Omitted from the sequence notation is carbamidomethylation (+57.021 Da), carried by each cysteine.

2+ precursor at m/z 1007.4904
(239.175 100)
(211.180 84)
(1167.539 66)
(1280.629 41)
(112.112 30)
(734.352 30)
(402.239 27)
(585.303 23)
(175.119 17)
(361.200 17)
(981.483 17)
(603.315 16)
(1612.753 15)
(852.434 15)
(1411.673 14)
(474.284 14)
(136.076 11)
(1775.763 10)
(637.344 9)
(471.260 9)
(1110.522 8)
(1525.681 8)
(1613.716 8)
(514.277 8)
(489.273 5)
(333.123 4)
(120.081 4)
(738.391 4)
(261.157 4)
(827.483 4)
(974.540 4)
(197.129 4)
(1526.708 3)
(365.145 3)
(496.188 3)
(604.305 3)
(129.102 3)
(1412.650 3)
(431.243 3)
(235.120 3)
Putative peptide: [Delta:H(2)C(2)]-VLYSNMLGEENTYLWR, fairly high, 90%
Modifications: an acetaldehyde adduct on the N-terminus
Protein match: Solute carrier family 25 member 3 (SLC25A3, Q00325)
Residues: 146-161
Neutral mass: 2012.966 Da
Peak annotations:
  136.08 imm(Y)
  175.12 y1
  211.18 a2
  239.18 b2
  333.12 SNM internal
  361.20 y2
  365.15 YSN internal
  402.24 b3
  471.26 b4-H2O
  474.28 y3
  489.27 b4
  496.19 YSNM internal
  585.30 b5-H2O
  603.32 b5
  637.34 y4
  734.35 b6
  738.39 y5
  852.43 y6
  981.48 y7
  1110.52 y8
  1167.54 y9
  1280.63 y10
  1411.67 y11
  1612.75 y13

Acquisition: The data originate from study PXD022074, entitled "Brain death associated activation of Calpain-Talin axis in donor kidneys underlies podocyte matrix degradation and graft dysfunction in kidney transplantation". Organism of origin: Homo sapiens. The sample: run type: fraction series; material: kidney cortex biopsy, pooled; fraction: gel slice 17. The digestion used trypsin. Instrument for these spectra: Q Exactive HF.